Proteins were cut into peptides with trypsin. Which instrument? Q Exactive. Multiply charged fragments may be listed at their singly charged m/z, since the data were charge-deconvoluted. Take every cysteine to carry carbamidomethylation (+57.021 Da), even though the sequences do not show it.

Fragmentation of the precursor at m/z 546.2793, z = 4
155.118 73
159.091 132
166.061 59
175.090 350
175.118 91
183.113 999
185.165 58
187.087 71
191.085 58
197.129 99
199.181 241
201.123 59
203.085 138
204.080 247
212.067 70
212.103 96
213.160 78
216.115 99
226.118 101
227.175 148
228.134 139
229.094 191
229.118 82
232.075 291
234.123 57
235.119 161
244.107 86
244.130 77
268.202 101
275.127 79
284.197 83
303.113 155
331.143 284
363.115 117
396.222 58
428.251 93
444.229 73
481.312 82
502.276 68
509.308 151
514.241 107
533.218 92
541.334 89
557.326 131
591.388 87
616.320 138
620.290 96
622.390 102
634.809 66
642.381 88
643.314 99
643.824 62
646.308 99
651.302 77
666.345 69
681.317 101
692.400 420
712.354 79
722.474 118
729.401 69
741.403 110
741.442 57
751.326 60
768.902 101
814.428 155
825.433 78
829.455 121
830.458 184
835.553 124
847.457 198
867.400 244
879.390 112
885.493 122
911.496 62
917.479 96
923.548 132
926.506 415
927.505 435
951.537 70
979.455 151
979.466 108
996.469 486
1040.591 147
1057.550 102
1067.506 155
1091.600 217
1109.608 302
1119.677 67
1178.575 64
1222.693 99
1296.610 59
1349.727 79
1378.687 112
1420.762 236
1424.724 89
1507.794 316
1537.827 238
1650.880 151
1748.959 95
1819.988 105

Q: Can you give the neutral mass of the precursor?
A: 2181.088 Da [(m/z − 1.00728) × 4].

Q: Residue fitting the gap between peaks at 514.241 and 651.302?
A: The gap amounts to 137.061; the matching residue is histidine (H) at residue mass 137.059.

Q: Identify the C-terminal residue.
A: Valine, V.

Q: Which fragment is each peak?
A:
514.241	y4
651.302	y5 +H
996.469	y8 +PTF
1067.506	y9 +A
712.354	y12^2+ +LDK
768.902	y13^2+ +L
825.433	y14^2+ +L
1748.959	y15 +V
1819.988	y16 +A
203.085	b2 +MA
363.115	b3 +C
533.218	b5 +AV
646.308	b6 +L
228.134	y2-18
229.118	y2-17
979.455	y8-17
1178.575	y10-17
175.090	a2

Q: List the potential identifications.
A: MACAVLLLDKAPTFHHMQV (99%)

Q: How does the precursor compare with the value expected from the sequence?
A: theoretical_mz=546.2797; error=-0.7 ppm.

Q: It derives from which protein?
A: Vitellogenin (NEMVEDRAFT_v1g205229, A7S177), residues 632 to 650.

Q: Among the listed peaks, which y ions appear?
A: y4, y5, y8, y9, y12, y13, y14, y15 and y16.